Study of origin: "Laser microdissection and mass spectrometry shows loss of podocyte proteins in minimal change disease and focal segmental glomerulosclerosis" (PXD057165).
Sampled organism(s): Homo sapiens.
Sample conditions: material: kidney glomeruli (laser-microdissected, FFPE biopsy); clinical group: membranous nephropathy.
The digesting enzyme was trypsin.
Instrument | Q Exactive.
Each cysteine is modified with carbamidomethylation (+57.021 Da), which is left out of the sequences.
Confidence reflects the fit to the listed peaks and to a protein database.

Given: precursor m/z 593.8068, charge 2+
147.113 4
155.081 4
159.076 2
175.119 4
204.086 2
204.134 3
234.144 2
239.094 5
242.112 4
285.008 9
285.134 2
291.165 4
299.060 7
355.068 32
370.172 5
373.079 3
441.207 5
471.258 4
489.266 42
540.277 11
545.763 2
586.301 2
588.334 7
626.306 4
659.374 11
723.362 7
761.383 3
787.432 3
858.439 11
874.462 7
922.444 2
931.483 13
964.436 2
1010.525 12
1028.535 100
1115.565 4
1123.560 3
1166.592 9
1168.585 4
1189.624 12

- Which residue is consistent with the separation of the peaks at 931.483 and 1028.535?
  The spacing of 97.052 matches proline (P), whose residue mass is 97.053.

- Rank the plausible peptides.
  ASPGSQAVPTSGK (prob. 0.99)

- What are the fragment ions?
  y1+ at 147.11, int(PG) at 155.08, b2+ at 159.08, y2+ at 204.13, int(SPG) at 242.11, y3+ at 291.17, int(PGSQ) at 370.17, int(PGSQA) at 441.21, y5-H2O+ at 471.26, y5+ at 489.27, int(PGSQAV) at 540.28, y6+ at 588.33, y7+ at 659.37, y8+ at 787.43, y9+ at 874.46, y10+ at 931.48, y11-H2O+ at 1010.53, y11+ at 1028.54, y12+ at 1115.57

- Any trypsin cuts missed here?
  No site was missed.

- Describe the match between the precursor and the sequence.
  m/z (calc) = 593.8068; error = +0.1 ppm.

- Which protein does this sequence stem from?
  Transmembrane protein 88 (TMEM88, Q6PEY1), residues 144 to 156.

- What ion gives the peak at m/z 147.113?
  m/z 147.113 = y1+; the last residue (K), charge 1+.